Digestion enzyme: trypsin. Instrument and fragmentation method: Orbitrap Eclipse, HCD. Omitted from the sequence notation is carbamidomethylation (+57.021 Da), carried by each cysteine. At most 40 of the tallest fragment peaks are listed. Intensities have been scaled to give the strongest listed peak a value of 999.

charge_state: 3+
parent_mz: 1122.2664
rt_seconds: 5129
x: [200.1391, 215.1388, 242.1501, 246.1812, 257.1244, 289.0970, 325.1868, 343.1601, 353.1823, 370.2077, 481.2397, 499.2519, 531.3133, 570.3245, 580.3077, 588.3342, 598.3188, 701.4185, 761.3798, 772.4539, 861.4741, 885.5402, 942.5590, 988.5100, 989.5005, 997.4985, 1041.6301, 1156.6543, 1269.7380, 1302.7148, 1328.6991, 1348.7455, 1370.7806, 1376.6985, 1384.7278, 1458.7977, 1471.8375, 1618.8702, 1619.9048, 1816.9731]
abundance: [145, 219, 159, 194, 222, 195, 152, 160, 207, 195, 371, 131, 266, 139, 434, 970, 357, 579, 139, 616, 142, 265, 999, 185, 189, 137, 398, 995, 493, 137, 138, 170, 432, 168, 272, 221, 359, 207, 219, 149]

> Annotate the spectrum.
246.18 y2; 531.31 y5; 588.33 y6; 701.42 y7; 772.45 y8; 885.54 y9; 942.56 y10; 1041.63 y11; 1156.65 y12; 1269.74 y13; 1370.78 y14; 1471.84 y15; 1302.71 y24++; 499.25 b5; 598.32 b6; 761.38 b7; 988.51 b9; 1458.80 b13; 570.32 y6-H2O; 353.18 b4-H2O; 481.24 b5-H2O; 580.31 b6-H2O; 215.14 a2; 242.15 int(QL); 257.12 int(GAQ); 289.10 int(CQ); 343.16 int(GGLD); 370.21 int(LGAQ)

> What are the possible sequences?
{"ELGAQVYQVTKQLCQFTTIDVGLAIGGLDVK": 0.99}